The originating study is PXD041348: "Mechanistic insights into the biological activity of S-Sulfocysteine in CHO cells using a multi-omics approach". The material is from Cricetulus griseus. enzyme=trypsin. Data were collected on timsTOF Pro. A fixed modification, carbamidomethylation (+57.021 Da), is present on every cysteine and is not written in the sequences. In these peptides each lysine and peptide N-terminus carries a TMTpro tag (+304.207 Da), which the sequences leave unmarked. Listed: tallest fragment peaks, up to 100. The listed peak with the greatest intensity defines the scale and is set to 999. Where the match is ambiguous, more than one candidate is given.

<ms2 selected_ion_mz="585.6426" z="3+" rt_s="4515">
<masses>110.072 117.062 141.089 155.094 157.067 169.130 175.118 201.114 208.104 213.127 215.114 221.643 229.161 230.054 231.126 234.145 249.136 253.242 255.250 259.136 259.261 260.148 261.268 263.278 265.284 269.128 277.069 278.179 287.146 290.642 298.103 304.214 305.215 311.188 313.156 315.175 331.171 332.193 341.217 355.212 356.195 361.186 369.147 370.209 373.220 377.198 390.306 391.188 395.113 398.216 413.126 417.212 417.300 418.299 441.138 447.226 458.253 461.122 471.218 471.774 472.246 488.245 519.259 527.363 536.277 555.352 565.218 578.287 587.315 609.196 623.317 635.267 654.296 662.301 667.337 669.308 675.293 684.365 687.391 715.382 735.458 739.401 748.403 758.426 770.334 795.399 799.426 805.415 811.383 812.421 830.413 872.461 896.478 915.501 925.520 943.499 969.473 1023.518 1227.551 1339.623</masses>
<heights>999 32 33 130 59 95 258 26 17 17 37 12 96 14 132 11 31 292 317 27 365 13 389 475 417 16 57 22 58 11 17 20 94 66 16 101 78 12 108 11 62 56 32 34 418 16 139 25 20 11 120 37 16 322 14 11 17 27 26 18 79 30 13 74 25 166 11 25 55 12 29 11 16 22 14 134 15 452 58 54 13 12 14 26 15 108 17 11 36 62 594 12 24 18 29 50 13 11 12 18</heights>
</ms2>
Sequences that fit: {"IHCDLQPVDPTR": "99%"}
Modifications: only the fixed ones | Calculated monoisotopic mass: 1753.9106 Da | Error: -2.6 ppm | Matched intensity: 50% | Bonds covered: 10 of 11 | Protein: Endoglin (Eng, A0A8C2MBV1) | Protein positions: 28-39 | Stretches of unproven order: P10-T11
Explained peaks:
110.072 imm(H)
175.118 y(1)
259.136 y(2)-NH3
278.179 b(2)^2+
305.215 cleaved tag
355.212 y(3)-H2O
356.195 y(3)-NH3
373.220 y(3)
390.306 a(1)
418.299 b(1)
471.218 y(4)-NH3
472.246 b(5)^2+
488.245 y(4)
527.363 a(2)
536.277 b(6)^2+
555.352 b(2)
587.315 y(5)
667.337 y(6)-NH3
669.308 y(11)^2+
684.365 y(6)
687.391 a(3)
715.382 b(3)
795.399 y(7)-NH3
812.421 y(7)
830.413 b(4)
915.501 a(5)
925.520 y(8)
943.499 b(5)
1023.518 y(9)-NH3